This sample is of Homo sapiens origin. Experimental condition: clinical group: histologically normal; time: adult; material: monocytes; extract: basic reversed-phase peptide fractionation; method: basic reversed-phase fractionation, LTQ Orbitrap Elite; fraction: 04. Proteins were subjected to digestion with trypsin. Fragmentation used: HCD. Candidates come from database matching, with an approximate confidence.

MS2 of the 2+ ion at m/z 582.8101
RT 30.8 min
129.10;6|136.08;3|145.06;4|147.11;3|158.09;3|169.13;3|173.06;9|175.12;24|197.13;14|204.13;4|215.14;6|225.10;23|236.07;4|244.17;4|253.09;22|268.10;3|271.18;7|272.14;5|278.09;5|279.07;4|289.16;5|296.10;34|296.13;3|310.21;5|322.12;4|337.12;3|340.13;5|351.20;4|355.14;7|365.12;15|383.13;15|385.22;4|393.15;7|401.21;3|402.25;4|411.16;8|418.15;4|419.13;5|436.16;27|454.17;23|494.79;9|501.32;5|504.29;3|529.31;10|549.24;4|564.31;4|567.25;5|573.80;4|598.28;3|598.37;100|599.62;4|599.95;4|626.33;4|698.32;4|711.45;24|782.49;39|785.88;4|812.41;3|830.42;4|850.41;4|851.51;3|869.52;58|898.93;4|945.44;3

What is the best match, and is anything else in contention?
(+43.01)-DHSAIPVINR
Assignment confidence: 0.99
Competing matches: -

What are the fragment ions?
y1-NH3 158.09 | PV-CO internal 169.13 | y1 175.12 | PV internal 197.13 | HS internal 225.10 | a2 268.10 | y2-NH3 272.14 | b2-H2O 278.09 | y2 289.16 | b2 296.10 | HSA internal 296.13 | IPV internal 310.21 | a3 355.14 | b3-H2O 365.12 | b3 383.13 | y3-NH3 385.22 | y3 402.25 | b4-H2O 436.16 | b4 454.17 | y9-H2O++ 494.79 | y4 501.32 | b5-H2O 549.24 | b5 567.25 | parent-H2O++ 573.80 | y5 598.37 | y6 711.45 | y7 782.49 | y8-H2O 851.51 | y8 869.52

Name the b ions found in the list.
b2, b3, b4 and b5.

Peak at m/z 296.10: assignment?
The peak at m/z 296.10 is b2: the first 2 residues (DH), charge 1+.